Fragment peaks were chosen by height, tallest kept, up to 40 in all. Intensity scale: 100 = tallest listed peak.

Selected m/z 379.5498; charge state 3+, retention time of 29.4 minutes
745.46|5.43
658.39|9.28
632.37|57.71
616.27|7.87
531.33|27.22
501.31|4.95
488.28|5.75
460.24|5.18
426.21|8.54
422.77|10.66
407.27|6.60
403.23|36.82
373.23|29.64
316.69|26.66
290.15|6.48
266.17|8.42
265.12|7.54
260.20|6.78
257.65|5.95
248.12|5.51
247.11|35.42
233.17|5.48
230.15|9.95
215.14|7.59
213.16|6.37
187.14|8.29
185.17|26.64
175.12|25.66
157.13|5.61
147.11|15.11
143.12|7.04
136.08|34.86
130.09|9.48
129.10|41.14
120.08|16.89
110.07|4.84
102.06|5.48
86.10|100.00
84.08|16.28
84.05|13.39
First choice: EYVITKLDR
P(correct): 0.99
Lower-ranked matches: n/a
PTMs: none
Backbone bonds with an ion: 7 of 8
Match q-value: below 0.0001
Order not shown by the fragments: E1-Y2
Peak annotations:
84.05	imm E-H2O
84.08	imm K-NH3
86.10	imm L/I
102.06	a1
136.08	imm Y
175.12	y1
185.17	internal VI-CO
187.14	internal IT-CO
213.16	internal VI
215.14	internal IT
230.15	internal TK
257.65	y4-NH3^2
265.12	a2
266.17	y4^2
290.15	y2
316.69	y5^2
373.23	y6^2
403.23	y3
422.77	y7^2
531.33	y4
632.37	y5
745.46	y6

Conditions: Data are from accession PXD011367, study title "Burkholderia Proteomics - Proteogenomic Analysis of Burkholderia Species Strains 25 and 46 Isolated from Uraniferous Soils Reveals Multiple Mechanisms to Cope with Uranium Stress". organism=Burkholderia sp. H5.7(2011). Sample conditions: strain: SRS-46; genome: SAMN08567954; material: cells; treatment: uranyl nitrate; dose: 1000 µM uranium; time: 1 day; medium: 4 M medium with 0.04% yeast extract. The digesting enzyme was trypsin. These spectra were measured on Q Exactive.